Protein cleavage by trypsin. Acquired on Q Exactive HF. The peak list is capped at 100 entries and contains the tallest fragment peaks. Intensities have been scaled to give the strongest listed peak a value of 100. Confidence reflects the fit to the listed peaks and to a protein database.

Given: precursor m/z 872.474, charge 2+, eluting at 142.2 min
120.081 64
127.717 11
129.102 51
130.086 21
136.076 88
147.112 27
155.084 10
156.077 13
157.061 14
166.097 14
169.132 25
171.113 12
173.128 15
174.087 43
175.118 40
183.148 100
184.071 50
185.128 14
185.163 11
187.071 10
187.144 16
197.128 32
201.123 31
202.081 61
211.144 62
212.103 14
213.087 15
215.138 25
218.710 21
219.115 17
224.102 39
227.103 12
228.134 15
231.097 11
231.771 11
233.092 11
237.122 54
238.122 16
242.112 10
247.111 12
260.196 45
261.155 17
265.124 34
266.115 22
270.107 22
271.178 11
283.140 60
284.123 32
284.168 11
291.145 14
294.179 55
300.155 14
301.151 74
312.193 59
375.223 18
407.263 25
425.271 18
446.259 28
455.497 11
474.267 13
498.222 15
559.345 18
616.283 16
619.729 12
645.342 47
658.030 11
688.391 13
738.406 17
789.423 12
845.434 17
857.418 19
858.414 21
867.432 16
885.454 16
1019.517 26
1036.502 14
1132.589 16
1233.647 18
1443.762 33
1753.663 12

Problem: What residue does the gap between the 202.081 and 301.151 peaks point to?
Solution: It works out to 99.070, which fits valine (V) (residue mass 99.068).

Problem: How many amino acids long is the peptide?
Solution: The peptide has 16 residues.

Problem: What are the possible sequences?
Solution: NSVPLTLTETEIADLK
Match confidence: almost certain

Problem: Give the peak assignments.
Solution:
y1-H2O: 129.102
y1-NH3: 130.086
y1: 147.112
a2: 174.087
b2-H2O: 184.071
b2: 202.081
y2: 260.196
b3-H2O: 283.140
b3-NH3: 284.123
int PLT-H2O: 294.179
int IAD: 300.155
b3: 301.151
int PLT: 312.193
y3: 375.223
int PLTL: 425.271
y4: 446.259
y5: 559.345
y6: 688.391
y7: 789.423
y9: 1019.517
y10: 1132.589
y11: 1233.647

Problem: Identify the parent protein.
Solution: Pantothenate kinase (coaA, B4F1H9, Proteus mirabilis), residues 24 to 39.